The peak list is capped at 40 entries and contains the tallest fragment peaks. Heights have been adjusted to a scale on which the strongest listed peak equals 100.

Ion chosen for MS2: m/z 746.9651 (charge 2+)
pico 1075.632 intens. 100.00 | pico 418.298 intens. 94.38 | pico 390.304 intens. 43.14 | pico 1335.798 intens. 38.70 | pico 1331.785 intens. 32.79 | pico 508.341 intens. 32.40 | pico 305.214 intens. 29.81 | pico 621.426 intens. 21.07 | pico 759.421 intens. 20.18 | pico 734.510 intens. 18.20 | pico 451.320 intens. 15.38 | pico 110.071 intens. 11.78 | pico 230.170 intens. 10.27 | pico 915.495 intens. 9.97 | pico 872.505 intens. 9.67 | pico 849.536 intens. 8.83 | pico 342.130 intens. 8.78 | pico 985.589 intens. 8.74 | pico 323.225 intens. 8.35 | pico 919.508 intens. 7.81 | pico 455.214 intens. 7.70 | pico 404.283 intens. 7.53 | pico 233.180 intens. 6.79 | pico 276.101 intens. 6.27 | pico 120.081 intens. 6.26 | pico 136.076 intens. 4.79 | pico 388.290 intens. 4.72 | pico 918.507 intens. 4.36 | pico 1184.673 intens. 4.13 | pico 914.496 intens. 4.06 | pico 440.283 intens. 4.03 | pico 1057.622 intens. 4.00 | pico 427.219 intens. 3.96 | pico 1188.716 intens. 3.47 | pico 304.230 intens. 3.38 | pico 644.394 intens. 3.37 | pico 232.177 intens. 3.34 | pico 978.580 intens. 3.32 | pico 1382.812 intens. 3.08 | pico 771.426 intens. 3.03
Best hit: [TMTpro]-LPEDILGK[TMTpro]
Est. probability: 0.55
Alternative assignments: [TMTpro]-IPEDILGK[TMTpro] (0.40)
Mass alone cannot separate the I and L versions.
Observed mass: 1491.916 Da
Fragment annotation (top candidate):
pico 1075.632 intens. 100.00 y(7) | pico 418.298 intens. 94.38 b(1) | pico 390.304 intens. 43.14 a(1) | pico 1335.798 intens. 38.70 none | pico 1331.785 intens. 32.79 none | pico 508.341 intens. 32.40 y(2) | pico 305.214 intens. 29.81 tag ion | pico 621.426 intens. 21.07 y(3) | pico 759.421 intens. 20.18 b(4) | pico 734.510 intens. 18.20 y(4) | pico 451.320 intens. 15.38 y(1) | pico 110.071 intens. 11.78 none | pico 230.170 intens. 10.27 none | pico 915.495 intens. 9.97 none | pico 872.505 intens. 9.67 b(5) | pico 849.536 intens. 8.83 y(5) | pico 342.130 intens. 8.78 PED internal | pico 985.589 intens. 8.74 b(6) | pico 323.225 intens. 8.35 none | pico 919.508 intens. 7.81 none | pico 455.214 intens. 7.70 PEDI internal | pico 404.283 intens. 7.53 none | pico 233.180 intens. 6.79 none | pico 276.101 intens. 6.27 none | pico 120.081 intens. 6.26 none | pico 136.076 intens. 4.79 none | pico 388.290 intens. 4.72 none | pico 918.507 intens. 4.36 none | pico 1184.673 intens. 4.13 none | pico 914.496 intens. 4.06 none | pico 440.283 intens. 4.03 none | pico 1057.622 intens. 4.00 y(7)-H2O | pico 427.219 intens. 3.96 none | pico 1188.716 intens. 3.47 none | pico 304.230 intens. 3.38 none | pico 644.394 intens. 3.37 b(3) | pico 232.177 intens. 3.34 none | pico 978.580 intens. 3.32 y(6) | pico 1382.812 intens. 3.08 none | pico 771.426 intens. 3.03 none

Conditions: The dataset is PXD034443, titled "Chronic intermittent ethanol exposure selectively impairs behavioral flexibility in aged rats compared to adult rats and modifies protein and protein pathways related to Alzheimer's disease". The sample was prepared from Rattus norvegicus. Sample conditions: material: hippocampus; time: aged (70 weeks old at start); tmt mix: ethanol gavage and water gavage rats; fraction: 6. The peptides result from digestion with trypsin. These spectra were measured on Q Exactive HF.